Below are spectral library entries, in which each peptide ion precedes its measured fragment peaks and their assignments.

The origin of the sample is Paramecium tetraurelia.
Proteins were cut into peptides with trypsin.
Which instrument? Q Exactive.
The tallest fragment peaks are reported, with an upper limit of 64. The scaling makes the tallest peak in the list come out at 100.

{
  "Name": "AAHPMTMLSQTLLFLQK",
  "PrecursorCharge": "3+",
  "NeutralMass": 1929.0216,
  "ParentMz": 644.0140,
  "data": [[101.0721,30,"imm Q"],[104.0543,25,"imm M"],[105.0691,9],[110.0725,44,"imm H"],[120.0819,19,"imm F"],[129.1021,21,"y1-H2O"],[130.0845,11,"y1-NH3"],[147.1136,26,"y1"],[187.1444,15,"internal TL-CO"],[199.1789,9,"internal LL-CO"],[212.1034,10],[215.1392,11,"internal TL"],[216.0989,20,"internal SQ"],[227.1756,5,"internal LL"],[229.1012,10,"internal PM"],[233.1647,12,"internal LF-CO"],[239.1486,12],[240.1317,10],[242.1509,14,"internal LQ"],[251.0680,9],[257.1611,20,"y2-H2O"],[258.1451,38,"y2-NH3"],[261.1575,27,"internal LF"],[262.1185,11],[267.0625,9],[275.1715,26,"y2"],[280.1410,61,"b3"],[295.0326,21],[299.1358,18],[328.2231,12,"internal TLL"],[330.1464,11,"internal PMT"],[353.2178,5],[366.2258,15],[374.2432,13,"internal LLF"],[388.2548,45,"y3"],[412.2160,9],[427.2063,5,"b8^2+"],[461.1973,13],[470.2437,15],[486.7979,5,"y8-H2O^2+"],[535.3250,73,"y4"],[563.3257,16],[567.2609,8],[574.2694,5,"internal PMTML"],[576.2695,14,"b11-H2O^2+"],[585.2655,9],[591.2717,30,"b6-H2O"],[609.2809,37,"b6"],[648.4068,83,"y5"],[712.3265,13,"a7"],[722.3084,40,"b7-H2O"],[740.3199,100,"b7"],[761.4915,57,"y6"],[825.4045,9,"a8"],[853.4056,65,"b8"],[862.5396,59,"y7"],[922.4219,25,"b9-H2O"],[940.4376,20,"b9"],[973.5713,12,"y8-NH3"],[990.5931,13,"y8"],[1009.6566,6],[1059.6118,11,"y9-H2O"],[1077.6254,13,"y9"],[1151.5243,15,"b11-H2O"]]
}
How sure: near certain, 99%

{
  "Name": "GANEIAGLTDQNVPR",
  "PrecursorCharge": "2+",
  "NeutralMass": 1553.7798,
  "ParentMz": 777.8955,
  "data": [[104.0542,3],[110.0723,6],[122.0821,8],[129.0963,21],[130.0860,4],[136.0821,8],[144.0639,4],[147.1139,5],[175.1198,4,"y1"],[186.0885,1,"internal AN"],[216.0993,2,"internal NE-CO"],[222.1115,3],[226.0895,8],[236.0654,1],[243.1091,12,"b3"],[244.0930,21,"internal NE"],[253.0938,11],[255.1470,3,"y2-NH3"],[262.1404,8],[267.0423,2],[272.1723,23,"y2"],[292.1671,2],[310.1772,4],[311.1743,3,"internal NVP"],[315.1293,2,"internal ANE"],[327.1309,2],[339.1670,3,"internal NEI-H2O"],[344.1624,9],[353.1768,1],[355.1258,7,"b4-NH3"],[357.1786,5,"internal NEI"],[368.1216,1],[371.2382,4,"y3"],[372.1544,21,"b4"],[377.1657,2],[398.1680,2],[407.1906,1],[440.2141,14],[443.1908,2],[450.1982,2],[457.2382,4,"a5"],[468.2098,4,"b5-NH3"],[470.9088,1],[485.2358,4,"b5"],[492.1907,2],[511.2520,7],[521.2343,3],[528.2774,1,"a6"],[539.2418,1,"b6-NH3"],[556.2744,1,"b6"],[568.2741,2],[607.2172,2],[613.3430,23,"y5"],[663.3461,4],[686.9816,1],[728.3705,10,"y6"],[735.3143,2],[829.4146,30,"y7"],[942.5024,10,"y8"],[999.5223,70,"y9"],[1013.4243,2],[1053.5314,2,"y10-NH3"],[1070.5605,100,"y10"],[1183.6433,19,"y11"]]
}
How sure: near certain, 99%

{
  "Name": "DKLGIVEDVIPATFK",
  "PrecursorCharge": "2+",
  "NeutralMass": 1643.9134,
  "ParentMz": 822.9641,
  "data": [[103.8892,2],[120.0817,6,"imm F"],[122.0824,13],[129.1029,33,"y1-H2O"],[130.0669,2],[136.0769,5],[144.0645,5],[147.1139,11,"y1"],[150.6866,2],[181.4122,2],[209.0931,6],[213.2824,3],[226.1189,28,"b2-H2O"],[244.1302,19,"b2"],[270.1633,13],[294.1812,13,"y2"],[307.2389,4],[314.2708,3],[339.2023,20,"b3-H2O"],[344.1466,4,"internal VED"],[357.2136,18,"b3"],[395.2303,11,"y3"],[414.2344,4,"b4"],[426.7044,3],[499.3211,4,"a5"],[527.3187,18,"b5"],[545.3081,4,"y5-H2O"],[563.3192,100,"y5"],[613.3189,5],[626.3887,5,"b6"],[676.4009,7,"y6"],[686.9926,12],[775.4698,5,"y7"],[890.4995,17,"y8"],[1019.5389,21,"y9"],[1082.6021,9,"b10"],[1118.6140,42,"y10"],[1171.5532,4],[1288.7142,35,"y12"]]
}
How sure: near certain, 99%